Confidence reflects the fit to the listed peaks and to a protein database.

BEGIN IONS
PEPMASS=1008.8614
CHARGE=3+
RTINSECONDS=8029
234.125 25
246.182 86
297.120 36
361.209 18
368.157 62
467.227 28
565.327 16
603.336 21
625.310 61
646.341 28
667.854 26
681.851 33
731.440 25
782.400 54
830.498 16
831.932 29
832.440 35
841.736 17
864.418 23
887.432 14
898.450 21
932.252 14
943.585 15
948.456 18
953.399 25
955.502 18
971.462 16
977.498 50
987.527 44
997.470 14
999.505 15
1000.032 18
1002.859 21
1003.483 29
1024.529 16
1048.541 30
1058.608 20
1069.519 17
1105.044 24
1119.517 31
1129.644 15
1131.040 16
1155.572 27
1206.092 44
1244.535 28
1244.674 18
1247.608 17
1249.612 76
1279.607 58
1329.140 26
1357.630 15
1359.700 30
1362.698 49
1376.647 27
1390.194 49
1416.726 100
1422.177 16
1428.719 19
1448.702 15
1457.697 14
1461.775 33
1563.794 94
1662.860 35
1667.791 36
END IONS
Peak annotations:
246.182: y2
361.209: y3
603.336: y5
830.498: y7
943.585: y8
1058.608: y9
1129.644: y10
565.327: y10++
1244.674: y11
1359.700: y12
1416.726: y13
1563.794: y14
782.400: y14++
1662.860: y15
831.932: y15++
1024.529: y20++
646.341: b6
864.418: b8
977.498: b9
1048.541: b10
1249.612: b13
625.310: b13++
1362.698: b14
681.851: b14++
1461.775: b15
948.456: b19++
1390.194: b27++
987.527: parent-CH4SO+++
1002.859: parent-H2O+++
832.440: y15++ M+1
Putative peptide: KSTLTDM[Oxidation]AIASGGIVFGDDADLVKLEDVK - 90%
Modified residues: oxidation on M7
Elemental formula: C131H218N32O47S
Protein match: Heat shock protein 60A (Hsp60A, O02649)
Protein positions: 306-334
Species: Drosophila melanogaster

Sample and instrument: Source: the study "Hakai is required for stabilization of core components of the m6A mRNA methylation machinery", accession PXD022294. Species: Drosophila melanogaster. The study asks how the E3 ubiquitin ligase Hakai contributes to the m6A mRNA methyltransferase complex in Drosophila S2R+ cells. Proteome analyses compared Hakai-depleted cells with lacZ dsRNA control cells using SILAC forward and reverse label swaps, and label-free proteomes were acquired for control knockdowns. Peptides were produced with trypsin as the protease. Instrument: Q Exactive Plus, HCD.